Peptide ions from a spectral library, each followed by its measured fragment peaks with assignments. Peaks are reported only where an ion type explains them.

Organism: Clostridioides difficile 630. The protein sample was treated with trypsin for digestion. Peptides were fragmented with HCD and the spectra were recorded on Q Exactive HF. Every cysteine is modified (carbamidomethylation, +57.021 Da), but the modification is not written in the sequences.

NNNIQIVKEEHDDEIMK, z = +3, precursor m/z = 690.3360
104.053 14 immonium M
110.072 17 immonium H
129.103 100 y1-H2O
130.087 20 y1-NH3
147.113 85 y1
212.068 25 b2-NH3
229.095 56 b2
278.154 45 y2
343.139 23 b3
520.282 11 y4
635.314 12 y5
637.294 18 y10(2+)
743.363 16 y12(2+)
750.344 18 y6
798.890 19 y13-NH3(2+)
799.390 20 y13-NH3(2+) isotope
807.398 14 y13(2+)
863.943 19 y14(2+)
1273.576 22 y10
Estimated confidence: 99%

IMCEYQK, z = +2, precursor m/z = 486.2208
102.056 12 immonium E
104.054 16 immonium M
129.102 100 y1-H2O
130.087 42 y1-NH3
133.043 19 immonium C(cam)
136.076 79 immonium Y
147.113 58 y1
217.137 91 a2
245.131 11 b2
257.161 13 y2-H2O
258.146 22 y2-NH3
275.171 15 y2
421.123 14 internal MCE
438.231 31 y3
453.142 24 internal CEY
567.279 18 y4
584.188 5 internal MCEY
710.282 15 y5-NH3
727.307 90 y5
858.348 70 y6
Estimated confidence: 99%

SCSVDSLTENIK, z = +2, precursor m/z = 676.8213
129.103 17 y1-H2O
130.087 10 y1-NH3
147.113 19 y1
159.113 16 internal SV-CO
173.129 9 internal SL-CO
187.108 9 internal SV
201.124 9 internal SL
216.098 3 internal EN-CO
220.076 31 a2
226.083 34 internal EN-H2O
230.059 3 b2-H2O
231.100 5 internal TE
244.093 49 internal EN
248.070 84 b2
260.197 9 y2
284.126 4 internal SVD-H2O
302.137 4 internal SVD
317.092 53 b3-H2O
335.102 31 b3
345.141 13 internal TEN
357.215 10 y3-NH3
374.240 30 y3
416.160 12 b4-H2O
458.223 8 internal LTEN
485.271 3 y4-H2O
503.283 16 y4
587.308 3 y5-NH3
604.330 47 y5
717.418 19 y6
786.438 3 y7-H2O
804.449 52 y7
901.466 8 y8-H2O
919.471 100 y8
1000.537 3 y9-H2O
1018.545 36 y9
1087.560 8 y10-H2O
1105.574 89 y10
Estimated confidence: 99%

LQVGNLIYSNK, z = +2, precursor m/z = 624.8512
101.071 4 immonium Q
129.102 38 y1-H2O
130.086 10 y1-NH3
136.076 100 immonium Y
147.113 16 y1
225.124 34 b2-NH3
242.150 92 b2
244.130 4 y2-NH3
261.156 19 y2
271.142 25 internal VGN
285.156 16 internal QVG
341.220 7 b3
348.188 29 y3
384.225 12 internal VGNL
398.240 9 b4
494.227 8 y4-NH3
495.256 15 b5-NH3
511.252 58 y4
559.302 11 y10-H2O(2+)
737.418 8 y6
908.485 45 y8
990.535 4 y9-NH3
1007.556 64 y9
1118.581 4 y10-NH3
Estimated confidence: 99%

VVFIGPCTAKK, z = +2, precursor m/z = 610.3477
120.081 37 immonium F
129.102 19 y1-H2O
130.086 9 y1-NH3
133.043 3 immonium C(cam)
147.113 18 y1
171.149 62 a2
199.144 49 b2
219.150 5 internal VF-CO
233.165 34 internal FI-CO
247.145 5 internal VF
261.160 8 internal FI
275.208 5 y2
315.113 3 internal GPC
318.182 4 internal FIG
346.211 25 b3
359.138 2 internal PCT
381.203 12 y7(2+)
430.174 2 internal PCTA
437.745 7 y8(2+)
447.293 4 y4
511.281 11 y9(2+)
558.275 4 internal PCTAK
607.323 1 y5
704.377 26 y6
743.390 5 y7-H2O
761.398 100 y7
874.480 33 y8
1021.550 54 y9
1120.623 2 y10
Estimated confidence: 99%